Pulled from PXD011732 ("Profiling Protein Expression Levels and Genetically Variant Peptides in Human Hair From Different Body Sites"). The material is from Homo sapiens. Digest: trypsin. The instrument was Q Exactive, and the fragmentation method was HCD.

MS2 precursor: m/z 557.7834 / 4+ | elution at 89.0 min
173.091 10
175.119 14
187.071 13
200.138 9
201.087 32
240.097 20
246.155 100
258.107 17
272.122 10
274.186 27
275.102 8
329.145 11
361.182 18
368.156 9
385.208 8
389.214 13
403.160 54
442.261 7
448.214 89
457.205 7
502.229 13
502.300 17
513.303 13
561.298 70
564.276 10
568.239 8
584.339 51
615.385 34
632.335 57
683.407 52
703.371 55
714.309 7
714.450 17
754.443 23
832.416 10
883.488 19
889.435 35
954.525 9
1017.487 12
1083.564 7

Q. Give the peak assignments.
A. 175.119 = y1; 246.155 = y2; 361.182 = y3; 448.214 = y4; 561.298 = y5; 632.335 = y6; 703.371 = y7; 832.416 = y8; 889.435 = y9; 1017.487 = y10; 200.138 = b2; 442.261 = b4; 513.303 = b5; 584.339 = b6; 683.407 = b7; 754.443 = b8; 883.488 = b9; 954.525 = b10; 1083.564 = b11; 564.276 = y11-18^2; 173.091 = EA-28 internal; 187.071 = GE internal; 201.087 = EA internal; 240.097 = EQ-18 internal; 258.107 = EQ internal; 272.122 = EAA internal; 329.145 = AEQ internal; 385.208 = LEAA internal; 457.205 = AEQQ internal

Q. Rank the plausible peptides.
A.
1. AKLEAAVAEAEQQGEAALSDAR	99%

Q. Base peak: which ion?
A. That peak, m/z 246.155, is y2: the last 2 residues (AR), charge 1+.

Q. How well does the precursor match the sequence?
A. Calc. m/z 557.7843, error -1.6 ppm.